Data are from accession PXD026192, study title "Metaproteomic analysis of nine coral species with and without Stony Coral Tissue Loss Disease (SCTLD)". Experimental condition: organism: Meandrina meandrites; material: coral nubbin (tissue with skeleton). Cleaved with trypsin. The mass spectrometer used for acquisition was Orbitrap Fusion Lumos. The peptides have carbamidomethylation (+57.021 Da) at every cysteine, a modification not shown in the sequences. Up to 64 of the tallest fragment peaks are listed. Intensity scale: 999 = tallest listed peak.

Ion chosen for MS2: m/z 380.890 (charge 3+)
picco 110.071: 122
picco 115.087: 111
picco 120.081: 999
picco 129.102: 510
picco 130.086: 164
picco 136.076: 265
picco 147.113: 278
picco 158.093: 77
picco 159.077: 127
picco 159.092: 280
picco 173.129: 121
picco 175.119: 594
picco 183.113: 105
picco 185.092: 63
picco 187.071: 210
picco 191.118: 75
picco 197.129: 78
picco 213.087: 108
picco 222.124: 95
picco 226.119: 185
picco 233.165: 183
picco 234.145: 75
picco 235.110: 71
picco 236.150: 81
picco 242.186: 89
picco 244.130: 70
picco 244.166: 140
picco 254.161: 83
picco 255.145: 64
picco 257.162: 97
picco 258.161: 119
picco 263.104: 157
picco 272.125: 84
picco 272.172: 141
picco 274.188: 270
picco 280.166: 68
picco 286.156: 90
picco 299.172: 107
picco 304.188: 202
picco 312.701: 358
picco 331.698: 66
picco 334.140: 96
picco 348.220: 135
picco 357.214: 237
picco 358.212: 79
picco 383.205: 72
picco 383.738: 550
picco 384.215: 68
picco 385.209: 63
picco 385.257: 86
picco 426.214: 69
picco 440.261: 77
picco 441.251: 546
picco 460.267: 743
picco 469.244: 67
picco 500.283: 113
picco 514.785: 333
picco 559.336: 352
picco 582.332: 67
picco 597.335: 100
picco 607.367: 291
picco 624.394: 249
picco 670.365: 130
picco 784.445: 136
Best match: LKDPQVWVR
Chance of being right: 99%
Alternative assignments: none found
Modified residues: none | Formula: C53H85N15O13 | Calculated monoisotopic mass: 1139.6451 Da | Explained intensity: 27% | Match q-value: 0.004 | Residues the ladder does not order: L1-K2, P4-Q5
Identified fragments:
picco 110.071: 122 ?
picco 115.087: 111 ?
picco 120.081: 999 ?
picco 129.102: 510 ?
picco 130.086: 164 ?
picco 136.076: 265 ?
picco 147.113: 278 ?
picco 158.093: 77 y1-NH3
picco 159.077: 127 ?
picco 159.092: 280 immonium W
picco 173.129: 121 ?
picco 175.119: 594 y1
picco 183.113: 105 ?
picco 185.092: 63 ?
picco 187.071: 210 ?
picco 191.118: 75 ?
picco 197.129: 78 ?
picco 213.087: 108 ?
picco 222.124: 95 y3-NH3++
picco 226.119: 185 ?
picco 233.165: 183 ?
picco 234.145: 75 ?
picco 235.110: 71 ?
picco 236.150: 81 ?
picco 242.186: 89 b2
picco 244.130: 70 ?
picco 244.166: 140 ?
picco 254.161: 83 ?
picco 255.145: 64 ?
picco 257.162: 97 y2-NH3
picco 258.161: 119 ?
picco 263.104: 157 ?
picco 272.125: 84 ?
picco 272.172: 141 ?
picco 274.188: 270 y2
picco 280.166: 68 ?
picco 286.156: 90 ?
picco 299.172: 107 ?
picco 304.188: 202 ?
picco 312.701: 358 ?
picco 331.698: 66 ?
picco 334.140: 96 ?
picco 348.220: 135 ?
picco 357.214: 237 b3
picco 358.212: 79 ?
picco 383.205: 72 ?
picco 383.738: 550 ?
picco 384.215: 68 y6-NH3++
picco 385.209: 63 ?
picco 385.257: 86 ?
picco 426.214: 69 ?
picco 440.261: 77 ?
picco 441.251: 546 ?
picco 460.267: 743 y3
picco 469.244: 67 int KDPQ
picco 500.283: 113 ?
picco 514.785: 333 ?
picco 559.336: 352 y4
picco 582.332: 67 ?
picco 597.335: 100 ?
picco 607.367: 291 ?
picco 624.394: 249 ?
picco 670.365: 130 y5-NH3
picco 784.445: 136 y6